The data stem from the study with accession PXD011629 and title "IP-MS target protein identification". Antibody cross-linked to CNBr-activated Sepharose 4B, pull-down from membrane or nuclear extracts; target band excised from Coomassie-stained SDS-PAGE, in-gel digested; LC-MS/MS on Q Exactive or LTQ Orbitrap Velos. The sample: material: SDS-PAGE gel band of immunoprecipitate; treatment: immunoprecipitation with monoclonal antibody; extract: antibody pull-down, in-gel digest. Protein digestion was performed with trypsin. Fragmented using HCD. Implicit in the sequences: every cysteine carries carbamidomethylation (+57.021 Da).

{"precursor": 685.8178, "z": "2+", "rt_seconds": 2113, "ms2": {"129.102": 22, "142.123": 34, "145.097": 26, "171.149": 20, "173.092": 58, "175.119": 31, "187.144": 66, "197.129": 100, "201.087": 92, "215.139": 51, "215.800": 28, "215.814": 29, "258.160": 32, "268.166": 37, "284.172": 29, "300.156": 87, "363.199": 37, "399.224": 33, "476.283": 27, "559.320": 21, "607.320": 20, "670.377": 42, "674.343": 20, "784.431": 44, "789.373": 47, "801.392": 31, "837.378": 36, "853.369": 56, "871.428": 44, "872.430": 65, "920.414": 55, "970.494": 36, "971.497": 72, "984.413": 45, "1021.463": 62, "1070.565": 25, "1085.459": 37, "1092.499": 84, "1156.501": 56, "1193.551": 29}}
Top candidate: ITATM[+15.9949]DDMLSTR
Match confidence: probable
Runners-up: ITATMDDM[+15.9949]LSTR (outside chance)
The peaks do not settle the modification site.
Mods: oxidation on M5
Chemical formula: C54H95N15O22S2
Monoisotopic mass: 1369.6218 Da
Taxon: Homo sapiens
Neutral mass: 1369.621 Da
Ions assigned under the best match: 175.119 y1; 363.199 y3; 476.283 y4; 607.320 y5; 837.378 y7; 984.413 y8; 1085.459 y9; 1156.501 y10; 215.139 b2; 258.160 y2-H2O; 920.414 y8-CH4SO; 1021.463 y9-CH4SO; 1092.499 y10-CH4SO; 1193.551 y11-CH4SO; 197.129 b2-H2O; 268.166 b3-H2O; 187.144 a2